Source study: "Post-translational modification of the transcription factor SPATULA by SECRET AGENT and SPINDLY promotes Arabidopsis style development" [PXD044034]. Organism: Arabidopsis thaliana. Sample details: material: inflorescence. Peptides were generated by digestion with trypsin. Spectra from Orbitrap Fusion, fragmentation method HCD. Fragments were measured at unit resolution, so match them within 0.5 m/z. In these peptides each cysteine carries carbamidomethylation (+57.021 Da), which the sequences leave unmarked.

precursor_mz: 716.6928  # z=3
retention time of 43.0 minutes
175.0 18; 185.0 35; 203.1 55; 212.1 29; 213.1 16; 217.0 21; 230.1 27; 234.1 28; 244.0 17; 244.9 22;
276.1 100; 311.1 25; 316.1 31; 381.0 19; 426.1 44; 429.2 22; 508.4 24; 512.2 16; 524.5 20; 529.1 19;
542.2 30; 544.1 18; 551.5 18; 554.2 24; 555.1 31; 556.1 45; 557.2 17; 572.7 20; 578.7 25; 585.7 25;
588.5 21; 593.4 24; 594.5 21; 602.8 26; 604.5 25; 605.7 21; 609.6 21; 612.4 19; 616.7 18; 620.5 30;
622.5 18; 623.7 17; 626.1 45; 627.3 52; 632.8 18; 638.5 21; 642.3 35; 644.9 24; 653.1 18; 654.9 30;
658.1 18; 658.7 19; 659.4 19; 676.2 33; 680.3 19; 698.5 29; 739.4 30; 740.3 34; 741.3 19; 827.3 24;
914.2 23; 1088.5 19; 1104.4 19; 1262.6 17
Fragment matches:
175.0 y_1 +R
276.1 y_2 +T
554.2 y_4 +YD
740.3 y_6 +SV
827.3 y_7 +S
914.2 y_8 +S
1088.5 y_10 +SS
588.5 y_11++ +S
1262.6 y_12 +S
659.4 b_6
642.3 b_6-NH3
203.1 a_2
741.3 y_6 13C
Suggested sequence: VMGDKKLISSSSSSSVYDTR at M+1 (99%)
Modified residues: none
Elemental formula: C89H151N25O34S
Theoretical neutral mass: 2146.0576 Da
Explained intensity: 25%
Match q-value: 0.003
Protein: Transcription factor SPATULA (SPT, Q9FUA4)
Residues: 15-34
Protein's organism: Arabidopsis thaliana
Residues whose order the peaks leave open: V1-K6, S15-V16, Y17-D18